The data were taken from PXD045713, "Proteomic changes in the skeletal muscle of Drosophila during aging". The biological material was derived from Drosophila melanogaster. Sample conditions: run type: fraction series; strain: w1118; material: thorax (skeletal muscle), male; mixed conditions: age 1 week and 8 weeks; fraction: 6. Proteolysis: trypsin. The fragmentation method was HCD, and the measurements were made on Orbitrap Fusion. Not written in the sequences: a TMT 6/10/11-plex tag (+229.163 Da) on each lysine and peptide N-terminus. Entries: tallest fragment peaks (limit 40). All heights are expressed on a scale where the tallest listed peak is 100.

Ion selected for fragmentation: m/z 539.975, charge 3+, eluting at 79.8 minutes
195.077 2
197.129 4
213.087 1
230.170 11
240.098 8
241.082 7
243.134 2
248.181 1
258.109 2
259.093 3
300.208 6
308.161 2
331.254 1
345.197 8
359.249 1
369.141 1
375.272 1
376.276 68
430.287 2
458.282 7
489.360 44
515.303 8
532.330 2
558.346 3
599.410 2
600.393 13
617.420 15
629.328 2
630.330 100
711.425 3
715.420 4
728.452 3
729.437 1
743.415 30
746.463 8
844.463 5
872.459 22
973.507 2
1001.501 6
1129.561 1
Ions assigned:
376.276  y1 +K
489.360  y2 +L
617.420  y3 +Q
746.463  y4 +E
345.197  b1 +D
458.282  b2 +L
515.303  b3 +G
630.330  b4 +D
743.415  b5 +L
872.459  b6 +E
1001.501  b7 +E
1129.561  b8 +Q
359.249  y1-NH3
599.410  y3-H2O
600.393  y3-NH3
728.452  y4-H2O
729.437  y4-NH3
430.287  a2
715.420  a5
844.463  a6
973.507  a7
240.098  internal EQ-H2O
241.082  internal EE-H2O
243.134  internal LE
258.109  internal EQ
259.093  internal EE
230.170  whole tag
Candidate: DLGDLEEQLK, very strong, 99%
Molecular formula: C65[13C]8H122N14[15N]2O24
Intensity explained: 93%
Source protein: 2-amino-3-ketobutyrate coenzyme A ligase, mitochondrial (Gcat, Q9VTN9)
Residues: 179-188
Taxon: Drosophila melanogaster
Neutral mass: 1616.903 Da
Residues the ladder does not order: none